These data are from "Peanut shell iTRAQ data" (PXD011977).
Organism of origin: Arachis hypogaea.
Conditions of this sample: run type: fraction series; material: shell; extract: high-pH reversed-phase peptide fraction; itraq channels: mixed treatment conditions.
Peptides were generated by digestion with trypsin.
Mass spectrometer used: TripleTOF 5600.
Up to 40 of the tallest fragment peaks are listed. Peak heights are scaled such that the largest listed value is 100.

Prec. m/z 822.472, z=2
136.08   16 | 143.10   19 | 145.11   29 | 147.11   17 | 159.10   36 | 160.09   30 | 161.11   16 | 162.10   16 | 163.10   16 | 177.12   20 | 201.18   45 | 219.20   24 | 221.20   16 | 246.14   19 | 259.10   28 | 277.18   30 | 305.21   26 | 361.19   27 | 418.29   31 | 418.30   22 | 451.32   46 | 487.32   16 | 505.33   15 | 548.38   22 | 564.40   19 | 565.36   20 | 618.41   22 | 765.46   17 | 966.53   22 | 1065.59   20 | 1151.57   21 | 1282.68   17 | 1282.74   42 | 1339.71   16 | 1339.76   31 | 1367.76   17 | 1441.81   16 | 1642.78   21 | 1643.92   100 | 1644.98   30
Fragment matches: y1 +K(+304.21) at 451.32, y2 +I at 564.40, b1 +(+304.21)-L at 418.30, b2 +F at 565.36, intact tag at 305.21
Match: (+304.21)-LFLGDDDIK(+304.21)
Probability correct: 90%
Mods: an iTRAQ 8-plex tag on the N-terminus and an iTRAQ 8-plex tag on K9; Chemical formula: C61[13C]14H122N16[15N]2O22; Share of listed intensity explained: 13%; Protein: Peptidase A1 domain-containing protein (Ahy_Scaffold5g107794, A0A444WQ69); Position in protein: 240-248; Protein's organism: Arachis hypogaea; Order not fixed by the main ion series: L3-D7